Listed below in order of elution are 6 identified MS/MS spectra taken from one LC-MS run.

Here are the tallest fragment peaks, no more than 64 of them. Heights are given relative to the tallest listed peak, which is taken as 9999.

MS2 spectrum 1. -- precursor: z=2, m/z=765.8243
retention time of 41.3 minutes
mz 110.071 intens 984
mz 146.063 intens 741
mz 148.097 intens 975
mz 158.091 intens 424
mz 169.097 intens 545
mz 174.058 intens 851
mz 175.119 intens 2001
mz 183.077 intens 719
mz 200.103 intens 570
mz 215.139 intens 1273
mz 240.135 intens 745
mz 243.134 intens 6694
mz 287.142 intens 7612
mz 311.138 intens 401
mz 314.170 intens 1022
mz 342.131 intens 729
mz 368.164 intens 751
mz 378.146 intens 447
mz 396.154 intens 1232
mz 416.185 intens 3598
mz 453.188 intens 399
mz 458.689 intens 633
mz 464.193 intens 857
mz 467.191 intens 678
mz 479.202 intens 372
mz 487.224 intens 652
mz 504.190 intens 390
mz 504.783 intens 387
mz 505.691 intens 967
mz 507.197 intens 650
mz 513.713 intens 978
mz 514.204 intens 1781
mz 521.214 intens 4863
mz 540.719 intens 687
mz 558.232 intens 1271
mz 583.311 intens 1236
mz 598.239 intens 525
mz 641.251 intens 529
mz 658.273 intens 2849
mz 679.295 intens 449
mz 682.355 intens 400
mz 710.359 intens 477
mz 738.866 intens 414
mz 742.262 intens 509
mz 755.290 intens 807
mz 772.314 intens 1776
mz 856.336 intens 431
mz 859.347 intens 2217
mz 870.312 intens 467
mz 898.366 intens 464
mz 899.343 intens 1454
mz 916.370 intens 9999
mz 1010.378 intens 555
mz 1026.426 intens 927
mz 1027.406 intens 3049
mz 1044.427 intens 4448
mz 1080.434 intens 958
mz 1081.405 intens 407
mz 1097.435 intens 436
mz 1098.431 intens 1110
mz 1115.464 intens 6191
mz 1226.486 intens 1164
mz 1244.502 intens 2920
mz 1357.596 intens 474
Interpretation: (ac)-MLEAQGSNHGC(cam)ER (99%)
Fragment ions: y8 916.370, b2 287.142, internal LE 243.134, y10 1115.464, y4 521.214, y9 1044.427, b3 416.185, y9-NH3 1027.406, y11 1244.502, y5 658.273, y7 859.347, y1 175.119, y9-NH3²⁺ 514.204, y6 772.314, y8-NH3 899.343, internal LE-CO 215.139, y10²⁺ 558.232, y11-H2O 1226.486, y10-NH3 1098.431, internal LEA 314.170, imm(H) 110.071, y9-H2O²⁺ 513.713, y9-H2O 1026.426, y3 464.193, b1 174.058, y6-NH3 755.290, a1 146.063, b4 487.224, y8²⁺ 458.689, internal AQ 200.103, y5-NH3 641.251, y12 1357.596, y8-H2O 898.366, y12²⁺ 679.295, y6-NH3²⁺ 378.146, y1-NH3 158.091, y4-NH3 504.190

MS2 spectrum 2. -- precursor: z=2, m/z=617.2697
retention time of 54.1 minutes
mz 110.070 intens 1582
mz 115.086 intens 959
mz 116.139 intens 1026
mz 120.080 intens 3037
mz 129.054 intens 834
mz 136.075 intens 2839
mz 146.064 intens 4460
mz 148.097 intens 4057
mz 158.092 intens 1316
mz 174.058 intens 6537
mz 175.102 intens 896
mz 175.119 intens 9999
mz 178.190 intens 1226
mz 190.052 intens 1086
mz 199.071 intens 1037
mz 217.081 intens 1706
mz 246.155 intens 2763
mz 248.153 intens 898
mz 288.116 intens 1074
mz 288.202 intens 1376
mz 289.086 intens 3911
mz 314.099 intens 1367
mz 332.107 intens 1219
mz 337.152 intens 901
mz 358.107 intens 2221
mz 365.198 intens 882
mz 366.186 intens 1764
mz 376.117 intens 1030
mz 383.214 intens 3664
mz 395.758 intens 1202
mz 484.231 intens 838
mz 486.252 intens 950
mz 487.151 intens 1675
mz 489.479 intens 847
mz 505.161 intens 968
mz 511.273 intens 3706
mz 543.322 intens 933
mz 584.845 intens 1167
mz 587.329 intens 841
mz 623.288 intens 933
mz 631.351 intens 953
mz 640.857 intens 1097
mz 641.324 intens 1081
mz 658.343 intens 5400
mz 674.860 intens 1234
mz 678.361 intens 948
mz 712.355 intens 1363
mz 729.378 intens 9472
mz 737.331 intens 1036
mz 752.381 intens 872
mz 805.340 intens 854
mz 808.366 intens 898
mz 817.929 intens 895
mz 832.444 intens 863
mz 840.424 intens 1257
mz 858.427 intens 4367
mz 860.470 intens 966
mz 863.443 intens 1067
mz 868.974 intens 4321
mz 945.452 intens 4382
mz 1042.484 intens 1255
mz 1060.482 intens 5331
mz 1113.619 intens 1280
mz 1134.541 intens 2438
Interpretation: (ac)-MDSEAFQHAR (99%)
Fragment ions: y1 175.119, y6 729.378, b1 174.058, y5 658.343, y9 1060.482, a1 146.064, y8 945.452, y7 858.427, b2 289.086, y4 511.273, y3 383.214, imm(F) 120.080, y2 246.155, b3-H2O 358.107, y3-NH3 366.186, internal SE 217.081, b4-H2O 487.151, imm(H) 110.070, internal DSE-H2O 314.099, y6-NH3 712.355, y1-NH3 158.092, internal DSE 332.107, internal SEA 288.116, internal SE-H2O 199.071, b3 376.117, b4 505.161, internal AFQH 484.231

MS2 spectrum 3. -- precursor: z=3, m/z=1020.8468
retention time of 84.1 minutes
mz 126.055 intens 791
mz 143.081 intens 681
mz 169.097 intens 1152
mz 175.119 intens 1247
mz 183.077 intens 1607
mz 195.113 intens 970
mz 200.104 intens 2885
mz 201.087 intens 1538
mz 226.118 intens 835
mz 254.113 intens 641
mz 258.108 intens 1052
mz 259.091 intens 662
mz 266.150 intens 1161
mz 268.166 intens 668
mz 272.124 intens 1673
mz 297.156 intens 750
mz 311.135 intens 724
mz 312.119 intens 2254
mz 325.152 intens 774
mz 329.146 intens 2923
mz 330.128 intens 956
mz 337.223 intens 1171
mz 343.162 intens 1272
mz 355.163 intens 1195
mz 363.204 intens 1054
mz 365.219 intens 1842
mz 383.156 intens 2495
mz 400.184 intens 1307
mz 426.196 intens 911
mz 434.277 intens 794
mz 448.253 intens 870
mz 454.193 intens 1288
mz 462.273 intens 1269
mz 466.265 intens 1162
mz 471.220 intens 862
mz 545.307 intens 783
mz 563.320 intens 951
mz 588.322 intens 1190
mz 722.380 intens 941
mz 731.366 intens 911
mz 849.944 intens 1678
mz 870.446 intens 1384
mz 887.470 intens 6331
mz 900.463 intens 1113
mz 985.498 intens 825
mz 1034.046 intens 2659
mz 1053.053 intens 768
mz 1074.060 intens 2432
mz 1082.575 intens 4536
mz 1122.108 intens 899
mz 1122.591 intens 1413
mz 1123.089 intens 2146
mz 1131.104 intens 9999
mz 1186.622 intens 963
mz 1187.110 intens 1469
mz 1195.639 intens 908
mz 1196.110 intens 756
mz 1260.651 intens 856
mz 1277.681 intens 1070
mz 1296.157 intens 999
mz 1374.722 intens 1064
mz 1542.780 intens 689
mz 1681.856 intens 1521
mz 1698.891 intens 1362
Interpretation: AQEAAAEEPPPAVTPAASVSALDLGEQRER (90%)
Fragment ions: y22²⁺ 1131.104, y7 887.470, y21²⁺ 1082.575, b3 329.146, b2 200.104, y20²⁺ 1034.046, b4-NH3 383.156, y21-NH3²⁺ 1074.060, b3-NH3 312.119, y22-NH3²⁺ iso1 1123.089, internal PPAV 365.219, y16²⁺ 849.944, internal EAA 272.124, b2-NH3 183.077, internal EA 201.087, y16-NH3 1681.856, y23-NH3²⁺ 1187.110, y22-NH3²⁺ 1122.591, y7-NH3 870.446, y16 1698.891, b4 400.184, b5-NH3 454.193, internal EAAA 343.162, internal PPPAV 462.273, y1 175.119, y4 588.322, internal PPAVT 466.265, internal PPA 266.150, internal PA 169.097, y17²⁺ 900.463, internal PPPA 363.204, internal QE 258.108, internal PP 195.113, y10 1186.622, internal AEE 330.128, internal PPPAVT 563.320, b5 471.220, b3-H2O 311.135, internal AA 143.081, internal PAV 268.166, internal EE 259.091, internal EAA-H2O 254.113

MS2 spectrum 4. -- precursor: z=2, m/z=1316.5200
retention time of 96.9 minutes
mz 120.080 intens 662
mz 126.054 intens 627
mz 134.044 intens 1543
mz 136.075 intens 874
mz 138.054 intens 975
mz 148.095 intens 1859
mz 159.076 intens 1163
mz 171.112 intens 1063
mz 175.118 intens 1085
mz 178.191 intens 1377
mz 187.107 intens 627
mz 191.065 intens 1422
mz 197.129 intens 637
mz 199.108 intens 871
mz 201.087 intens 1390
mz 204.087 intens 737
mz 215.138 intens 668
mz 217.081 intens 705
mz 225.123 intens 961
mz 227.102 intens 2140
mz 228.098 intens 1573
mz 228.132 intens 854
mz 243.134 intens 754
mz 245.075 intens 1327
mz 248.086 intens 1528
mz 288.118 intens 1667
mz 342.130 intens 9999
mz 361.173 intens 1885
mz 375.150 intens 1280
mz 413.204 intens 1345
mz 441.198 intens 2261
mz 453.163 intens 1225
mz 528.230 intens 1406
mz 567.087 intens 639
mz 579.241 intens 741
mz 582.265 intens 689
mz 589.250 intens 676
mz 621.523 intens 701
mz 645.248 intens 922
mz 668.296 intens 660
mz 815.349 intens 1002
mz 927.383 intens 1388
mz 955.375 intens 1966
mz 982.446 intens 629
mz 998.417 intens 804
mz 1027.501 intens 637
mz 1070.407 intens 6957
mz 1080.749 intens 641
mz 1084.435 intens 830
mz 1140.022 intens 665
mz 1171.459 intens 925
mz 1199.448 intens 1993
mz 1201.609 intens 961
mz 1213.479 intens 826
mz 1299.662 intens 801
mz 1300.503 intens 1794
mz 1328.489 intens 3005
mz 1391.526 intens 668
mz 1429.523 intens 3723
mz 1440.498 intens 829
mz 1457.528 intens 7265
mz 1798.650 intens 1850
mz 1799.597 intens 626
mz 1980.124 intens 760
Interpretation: DEEDRYFDEEEPEDVSSAELGGD (99%)
Fragment ions: internal PED 342.130, b11 1457.528, b8 1070.407, b10 1328.489, internal PEDV 441.198, b9 1199.448, b7 955.375, y4 361.173, b14 1798.650, internal SAE 288.118, y1 134.044, y3 248.086, y2 191.065, internal PEDVS 528.230, a7 927.383, b2 245.075, internal SSAE 375.150, b5 645.248, imm(Y) 136.075, internal LGG 228.132, b11-NH3 1440.498, a2 217.081, internal DRYF 582.265, imm(F) 120.080

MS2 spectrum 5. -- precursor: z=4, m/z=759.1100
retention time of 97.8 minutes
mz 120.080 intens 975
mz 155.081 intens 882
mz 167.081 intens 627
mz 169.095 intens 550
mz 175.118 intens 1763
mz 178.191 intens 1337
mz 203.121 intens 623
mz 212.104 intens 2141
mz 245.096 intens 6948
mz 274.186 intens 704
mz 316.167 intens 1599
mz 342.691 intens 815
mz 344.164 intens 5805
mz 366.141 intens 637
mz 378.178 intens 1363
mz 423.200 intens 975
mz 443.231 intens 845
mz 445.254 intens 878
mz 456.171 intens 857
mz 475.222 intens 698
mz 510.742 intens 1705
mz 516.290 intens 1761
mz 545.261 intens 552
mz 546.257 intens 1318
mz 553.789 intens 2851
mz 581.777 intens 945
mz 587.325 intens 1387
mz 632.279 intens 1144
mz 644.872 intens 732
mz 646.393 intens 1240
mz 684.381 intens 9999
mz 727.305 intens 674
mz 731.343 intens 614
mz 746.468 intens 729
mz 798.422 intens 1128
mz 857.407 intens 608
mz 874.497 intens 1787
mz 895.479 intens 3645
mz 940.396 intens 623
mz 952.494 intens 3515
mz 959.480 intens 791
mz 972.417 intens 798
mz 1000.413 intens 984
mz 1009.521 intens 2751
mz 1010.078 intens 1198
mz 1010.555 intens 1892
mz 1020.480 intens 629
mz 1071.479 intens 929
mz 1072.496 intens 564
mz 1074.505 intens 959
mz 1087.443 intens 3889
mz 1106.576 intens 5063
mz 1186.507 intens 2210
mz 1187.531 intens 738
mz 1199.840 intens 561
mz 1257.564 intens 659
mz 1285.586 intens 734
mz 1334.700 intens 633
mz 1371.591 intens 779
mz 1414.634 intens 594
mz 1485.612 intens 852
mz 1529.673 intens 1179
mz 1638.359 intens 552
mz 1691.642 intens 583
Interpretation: (ac)-AMVVSSWRDPQDDVAGGNPGGPNPAAQAAR (99%)
Fragment ions: y7 684.381, b2 245.096, b3 344.164, y12 1106.576, y9 895.479, y10 952.494, y12²⁺ 553.789, y11 1009.521, internal NP 212.104, y1 175.118, y5 516.290, a3 316.167, y6 587.325, b13 1529.673, y8 798.422, internal PGGPN 423.200, b9 1074.505, internal PG 155.081, y4 445.254, internal DPQD 456.171, b4 443.231, y7²⁺ 342.691, b8 959.480, b12 1414.634, internal PA 169.095

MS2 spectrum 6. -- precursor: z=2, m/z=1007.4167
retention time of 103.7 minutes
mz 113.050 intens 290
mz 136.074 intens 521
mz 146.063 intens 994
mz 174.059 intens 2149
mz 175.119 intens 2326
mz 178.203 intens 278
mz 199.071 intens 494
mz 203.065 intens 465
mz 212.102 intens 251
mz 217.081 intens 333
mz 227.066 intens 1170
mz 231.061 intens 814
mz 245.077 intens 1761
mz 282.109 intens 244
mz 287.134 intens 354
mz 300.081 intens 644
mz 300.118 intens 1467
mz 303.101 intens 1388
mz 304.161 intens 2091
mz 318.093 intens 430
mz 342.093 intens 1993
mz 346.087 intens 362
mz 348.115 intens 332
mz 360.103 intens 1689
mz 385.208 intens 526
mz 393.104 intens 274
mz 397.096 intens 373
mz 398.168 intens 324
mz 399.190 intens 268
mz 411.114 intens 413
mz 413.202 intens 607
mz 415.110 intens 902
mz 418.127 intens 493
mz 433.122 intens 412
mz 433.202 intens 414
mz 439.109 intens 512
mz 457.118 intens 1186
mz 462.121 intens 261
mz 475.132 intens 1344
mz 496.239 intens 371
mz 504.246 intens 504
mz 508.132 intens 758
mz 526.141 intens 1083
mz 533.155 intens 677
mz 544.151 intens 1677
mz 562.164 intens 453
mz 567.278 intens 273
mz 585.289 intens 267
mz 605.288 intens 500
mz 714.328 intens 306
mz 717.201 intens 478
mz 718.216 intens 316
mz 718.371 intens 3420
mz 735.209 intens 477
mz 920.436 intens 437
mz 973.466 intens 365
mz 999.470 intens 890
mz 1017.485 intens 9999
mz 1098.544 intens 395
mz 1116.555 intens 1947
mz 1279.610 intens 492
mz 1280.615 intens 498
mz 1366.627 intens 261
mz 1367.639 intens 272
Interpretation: (ac)-MEDDDSYVPSDLTAEER (99%)
Fragment ions: y9 1017.485, y6 718.371, y1 175.119, b1 174.059, y2 304.161, internal EDD-H2O 342.093, y10 1116.555, internal ED 245.077, internal EDD 360.103, internal PSD 300.118, b2 303.101, internal EDDD 475.132, internal ED-H2O 227.066, a1 146.063, y9-H2O 999.470, internal DD 231.061, b4 533.155, internal DDS-H2O 300.081, internal PSDL 413.202, imm(Y) 136.074, y4 504.246, y5 605.288, y11 iso1 1280.615, b3 418.127, y11 1279.610, b6-H2O 717.201, b6 735.209, internal DS 203.065, y8 920.436, internal DDS 318.093, y3 433.202, internal DDDS 433.122, y10-H2O 1098.544, internal DDD 346.087, y2-NH3 287.134, internal ED-CO 217.081, internal VPSD 399.190, internal PSDLTA 585.289, internal PSD-H2O 282.109

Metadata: Taxonomy: Mus musculus. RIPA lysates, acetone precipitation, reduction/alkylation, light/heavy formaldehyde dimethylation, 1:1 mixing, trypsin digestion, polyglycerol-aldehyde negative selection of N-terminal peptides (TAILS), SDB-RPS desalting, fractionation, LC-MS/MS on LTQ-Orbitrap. The sample: strain: C57BL/6; material: primary cortical neurons (embryonic, 7 days in vitro); medium: neurobasal medium with B27; extract: N-terminal peptide enrichment (TAILS); fraction: fraction 1. Protein digestion was performed with trypsin. Acquisition details: instrument LTQ Orbitrap, fragmentation HCD.